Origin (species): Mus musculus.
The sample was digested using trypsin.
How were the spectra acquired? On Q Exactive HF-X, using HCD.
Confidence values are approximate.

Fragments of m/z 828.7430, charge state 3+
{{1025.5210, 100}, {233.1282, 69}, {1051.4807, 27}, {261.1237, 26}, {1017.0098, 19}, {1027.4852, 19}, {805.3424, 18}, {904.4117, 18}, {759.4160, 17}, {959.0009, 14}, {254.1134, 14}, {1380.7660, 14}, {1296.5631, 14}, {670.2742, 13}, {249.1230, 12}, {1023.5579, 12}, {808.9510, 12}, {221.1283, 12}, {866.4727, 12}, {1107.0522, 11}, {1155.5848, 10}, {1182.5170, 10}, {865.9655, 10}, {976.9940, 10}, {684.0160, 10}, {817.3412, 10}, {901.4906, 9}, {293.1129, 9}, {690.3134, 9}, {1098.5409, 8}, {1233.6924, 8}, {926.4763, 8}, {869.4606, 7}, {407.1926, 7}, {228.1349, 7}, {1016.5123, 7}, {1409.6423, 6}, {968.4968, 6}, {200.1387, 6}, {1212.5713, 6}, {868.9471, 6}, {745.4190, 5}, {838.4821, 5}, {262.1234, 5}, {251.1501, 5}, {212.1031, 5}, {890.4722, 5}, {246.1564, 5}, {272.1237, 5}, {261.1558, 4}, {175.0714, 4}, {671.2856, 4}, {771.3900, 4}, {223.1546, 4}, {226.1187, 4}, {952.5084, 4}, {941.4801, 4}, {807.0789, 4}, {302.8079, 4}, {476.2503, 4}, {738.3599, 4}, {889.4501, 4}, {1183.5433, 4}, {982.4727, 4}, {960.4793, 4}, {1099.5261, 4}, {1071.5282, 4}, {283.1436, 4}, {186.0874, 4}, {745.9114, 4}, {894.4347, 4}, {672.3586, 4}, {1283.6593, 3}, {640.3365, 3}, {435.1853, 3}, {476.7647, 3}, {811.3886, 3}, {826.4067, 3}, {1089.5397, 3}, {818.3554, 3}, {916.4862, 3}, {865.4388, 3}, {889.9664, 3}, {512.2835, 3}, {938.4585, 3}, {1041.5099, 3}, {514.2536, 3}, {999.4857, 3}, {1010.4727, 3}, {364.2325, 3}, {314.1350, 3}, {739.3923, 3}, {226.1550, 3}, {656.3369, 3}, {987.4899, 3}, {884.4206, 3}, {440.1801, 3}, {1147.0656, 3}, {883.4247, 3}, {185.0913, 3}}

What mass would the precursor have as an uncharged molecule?
Using (m/z − 1.00728) × 3, the mass is 2483.207 Da.

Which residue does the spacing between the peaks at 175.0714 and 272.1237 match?
The gap amounts to 97.0523; the matching residue is proline (P) at residue mass 97.0528.

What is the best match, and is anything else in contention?
SSPYPTDVARVVNAPIFHVNADD (very strong)

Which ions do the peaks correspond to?
y6 (670.2742); y7 (817.3412); y9 (1027.4852); y9(2+) (514.2536); y10 (1098.5409); y11 (1212.5713); y16(2+) (868.9471); y17(2+) (926.4763); y18(2+) (976.9940); y19(2+) (1025.5210); y20(2+) (1107.0522); y21(2+) (1155.5848); b2 (175.0714); b3 (272.1237); b4 (435.1853); y9-NH3 (1010.4727); y18-NH3(2+) (968.4968); y19-H2O(2+) (1016.5123); y19-NH3(2+) (1017.0098); y21-NH3(2+) (1147.0656); b3-H2O (254.1134); a4 (407.1926); PTD internal (314.1350); PTDVAR internal (640.3365)

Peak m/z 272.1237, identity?
Peak m/z 272.1237 -> b3: the first 3 residues (SSP), charge 1+.

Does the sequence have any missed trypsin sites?
1, after R10.

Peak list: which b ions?
b2, b3 and b4.

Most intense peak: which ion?
The peak at m/z 1025.5210 comes from y19(2+), that is, the last 19 residues (PTDVARVVNAPIFHVNADD), charge 2+.